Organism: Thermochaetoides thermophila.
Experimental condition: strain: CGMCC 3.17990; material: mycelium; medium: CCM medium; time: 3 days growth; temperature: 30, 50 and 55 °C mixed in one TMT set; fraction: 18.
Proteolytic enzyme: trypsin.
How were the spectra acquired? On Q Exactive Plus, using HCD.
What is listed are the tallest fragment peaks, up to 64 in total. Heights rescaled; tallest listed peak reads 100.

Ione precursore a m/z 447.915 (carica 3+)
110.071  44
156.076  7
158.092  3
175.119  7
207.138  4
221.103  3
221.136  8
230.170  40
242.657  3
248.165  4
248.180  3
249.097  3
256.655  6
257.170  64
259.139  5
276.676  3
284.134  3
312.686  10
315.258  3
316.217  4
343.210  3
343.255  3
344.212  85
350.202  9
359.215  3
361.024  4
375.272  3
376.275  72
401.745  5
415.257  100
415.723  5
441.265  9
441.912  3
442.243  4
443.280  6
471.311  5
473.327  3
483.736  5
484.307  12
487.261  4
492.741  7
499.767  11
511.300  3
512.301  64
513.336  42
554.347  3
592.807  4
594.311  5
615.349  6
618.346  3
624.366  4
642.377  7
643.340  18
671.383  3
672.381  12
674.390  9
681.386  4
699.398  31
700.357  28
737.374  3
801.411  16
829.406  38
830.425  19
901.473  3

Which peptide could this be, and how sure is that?
[+229.1629]-NPAMGEHK[+229.1629]
Confidence in the match: 99%

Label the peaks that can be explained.
110.071 (imm H) | 230.170 (whole tag) | 257.170 (y2++) | 312.686 (y3-H2O++) | 316.217 (a1) | 344.212 (b1) | 350.202 (y4++) | 376.275 (y1) | 415.723 (y5++) | 441.265 (b2) | 441.912 (p-H2O+++) | 442.243 (p-NH3+++) | 483.736 (b7++) | 484.307 (a3) | 499.767 (y7++) | 512.301 (b3) | 513.336 (y2) | 615.349 (a4) | 624.366 (y3-H2O) | 642.377 (y3) | 643.340 (b4) | 681.386 (y4-H2O) | 699.398 (y4) | 700.357 (b5) | 801.411 (a6) | 829.406 (b6) | 901.473 (y6)

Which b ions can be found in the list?
b1, b2, b3, b4, b5, b6 and b7.

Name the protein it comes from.
glutamine--tRNA ligase (CTHT_0030930, G0S470, Chaetomium thermophilum), residues 458 to 465.

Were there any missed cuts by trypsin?
There are none.

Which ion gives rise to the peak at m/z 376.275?
Peak m/z 376.275 -> y1: the last residue (K), charge 1+.